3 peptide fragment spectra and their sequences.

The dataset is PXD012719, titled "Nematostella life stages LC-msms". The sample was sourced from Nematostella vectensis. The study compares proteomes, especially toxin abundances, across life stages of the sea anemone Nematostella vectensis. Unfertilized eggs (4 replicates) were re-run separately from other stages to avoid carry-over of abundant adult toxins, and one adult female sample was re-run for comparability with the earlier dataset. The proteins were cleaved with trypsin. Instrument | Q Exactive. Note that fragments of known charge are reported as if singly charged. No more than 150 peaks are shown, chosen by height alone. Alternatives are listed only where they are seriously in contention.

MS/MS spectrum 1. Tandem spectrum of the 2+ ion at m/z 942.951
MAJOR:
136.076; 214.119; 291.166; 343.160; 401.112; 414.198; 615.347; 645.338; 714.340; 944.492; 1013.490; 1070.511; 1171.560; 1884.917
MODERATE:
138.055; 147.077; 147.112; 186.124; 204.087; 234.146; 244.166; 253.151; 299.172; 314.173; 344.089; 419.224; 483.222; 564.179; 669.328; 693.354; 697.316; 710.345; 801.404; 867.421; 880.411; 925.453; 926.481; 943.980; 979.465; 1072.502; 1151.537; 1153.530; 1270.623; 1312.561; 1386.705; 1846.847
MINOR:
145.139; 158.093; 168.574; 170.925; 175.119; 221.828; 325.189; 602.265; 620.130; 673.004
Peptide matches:
- [Carbamyl]-GLEASNVTGPDGEPVQGSK, 85%
Backbone bonds with an ion: 13 of 18 | Source protein: CSD domain-containing protein (NEMVEDRAFT_v1g104083, A7S475) | Measured neutral mass: 1883.887 Da
Interpreted peaks:
147.112 y1
234.146 y2
291.166 y3
419.224 y4
615.347 y6
801.404 y8
1013.490 y10
1070.511 y11
1171.560 y12
1270.623 y13
214.119 b2
343.160 b3
414.198 b4
714.340 b7
483.222 b5-H2O
697.316 b7-NH3
186.124 a2
314.173 internal LEA
325.189 internal PVQ

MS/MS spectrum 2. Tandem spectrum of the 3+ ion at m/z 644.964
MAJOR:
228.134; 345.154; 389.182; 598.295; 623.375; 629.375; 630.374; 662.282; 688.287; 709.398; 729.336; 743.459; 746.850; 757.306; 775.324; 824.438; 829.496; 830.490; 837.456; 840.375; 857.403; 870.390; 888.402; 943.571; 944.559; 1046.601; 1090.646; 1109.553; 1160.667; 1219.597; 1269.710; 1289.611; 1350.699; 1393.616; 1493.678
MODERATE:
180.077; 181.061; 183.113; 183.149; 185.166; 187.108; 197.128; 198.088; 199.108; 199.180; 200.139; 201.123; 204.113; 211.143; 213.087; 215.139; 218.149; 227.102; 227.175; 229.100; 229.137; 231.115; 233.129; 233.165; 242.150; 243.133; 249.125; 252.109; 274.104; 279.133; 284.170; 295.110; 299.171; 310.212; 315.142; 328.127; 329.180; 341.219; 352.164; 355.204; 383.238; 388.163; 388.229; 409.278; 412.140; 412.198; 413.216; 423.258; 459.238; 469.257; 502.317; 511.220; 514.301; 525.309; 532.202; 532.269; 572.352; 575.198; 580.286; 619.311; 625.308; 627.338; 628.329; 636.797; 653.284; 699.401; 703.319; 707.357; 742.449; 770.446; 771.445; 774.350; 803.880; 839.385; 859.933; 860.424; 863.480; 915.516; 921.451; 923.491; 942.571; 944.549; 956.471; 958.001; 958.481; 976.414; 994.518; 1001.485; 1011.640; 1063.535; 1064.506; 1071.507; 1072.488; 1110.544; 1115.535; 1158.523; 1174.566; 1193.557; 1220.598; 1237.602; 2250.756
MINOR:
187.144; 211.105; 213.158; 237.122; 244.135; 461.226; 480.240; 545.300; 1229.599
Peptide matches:
- WQPYQASDVQMEFFR as its M+1 isotope, 90%
Backbone bonds with an ion: 10 of 14 | Source protein: Dolichyl-diphosphooligosaccharide--protein glycosyltransferase 48 kDa subunit (NEMVEDRAFT_v1g186036, A7S5W3) | Measured neutral mass: 1931.870 Da (M+1 peak)
Interpreted peaks:
469.257 y3
598.295 y4
729.336 y5
857.403 y6
956.471 y7
1071.507 y8
1158.523 y9
315.142 b2
412.198 b3
703.319 b5
774.350 b6
976.414 b8
580.286 y4-H2O
839.385 y6-H2O
840.375 y6-NH3

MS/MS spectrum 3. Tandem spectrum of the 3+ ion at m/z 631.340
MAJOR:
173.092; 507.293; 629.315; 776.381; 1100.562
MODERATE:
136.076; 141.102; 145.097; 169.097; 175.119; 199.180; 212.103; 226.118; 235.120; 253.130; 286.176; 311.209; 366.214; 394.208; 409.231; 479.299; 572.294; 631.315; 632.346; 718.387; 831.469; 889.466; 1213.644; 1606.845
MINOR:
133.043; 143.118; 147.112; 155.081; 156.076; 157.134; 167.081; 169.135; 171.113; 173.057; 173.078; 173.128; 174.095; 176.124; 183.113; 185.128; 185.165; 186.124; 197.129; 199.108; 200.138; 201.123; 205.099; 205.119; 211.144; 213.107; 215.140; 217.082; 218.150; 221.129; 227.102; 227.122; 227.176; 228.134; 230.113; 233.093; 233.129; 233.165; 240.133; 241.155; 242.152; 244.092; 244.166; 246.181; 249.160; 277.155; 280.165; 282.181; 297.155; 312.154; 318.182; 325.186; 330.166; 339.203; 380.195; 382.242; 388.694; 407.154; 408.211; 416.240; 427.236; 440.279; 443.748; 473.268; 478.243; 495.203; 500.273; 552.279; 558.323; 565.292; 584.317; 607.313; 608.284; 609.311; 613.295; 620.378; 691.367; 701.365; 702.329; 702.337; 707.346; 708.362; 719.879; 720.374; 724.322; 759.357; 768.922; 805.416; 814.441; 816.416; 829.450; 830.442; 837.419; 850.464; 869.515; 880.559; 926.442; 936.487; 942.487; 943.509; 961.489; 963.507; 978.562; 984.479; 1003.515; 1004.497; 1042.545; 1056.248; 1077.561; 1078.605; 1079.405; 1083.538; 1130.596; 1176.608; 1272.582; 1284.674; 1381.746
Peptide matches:
- TAIPAGPALPNIFGYPHR, 90%
Backbone bonds with an ion: 14 of 17 | Source protein: Coatomer subunit alpha (NEMVEDRAFT_v1g187173, A7S9A4) | Measured neutral mass: 1890.998 Da
Interpreted peaks:
175.119 y1
409.231 y3
205.119 y3++
572.294 y4
629.315 y5
776.381 y6
388.694 y6++
889.466 y7
1003.515 y8
1100.562 y9
1213.644 y10
1284.674 y11
1381.746 y12
691.367 y12++
719.879 y13++
1606.845 y15
173.092 b2
286.176 b3
759.357 y6-NH3
1083.538 y9-NH3
155.081 b2-H2O
145.097 a2
141.102 internal PA-CO
157.134 internal AI-CO
169.097 internal PA
185.128 internal AI
200.138 internal NI-CO
205.099 internal FG
211.144 internal IP
212.103 internal PN
226.118 internal PAG
228.134 internal NI
235.120 internal PH
282.181 internal AIP
297.155 internal AGPA
318.182 internal IFG
325.186 internal LPN
339.203 internal IPAG
394.208 internal PAGPA
507.293 internal PAGPAL
136.076 immonium Y
174.095 b2 iso1
176.124 y1 iso1
213.107 internal PN iso1
227.122 internal PAG iso1
720.374 y13++ iso1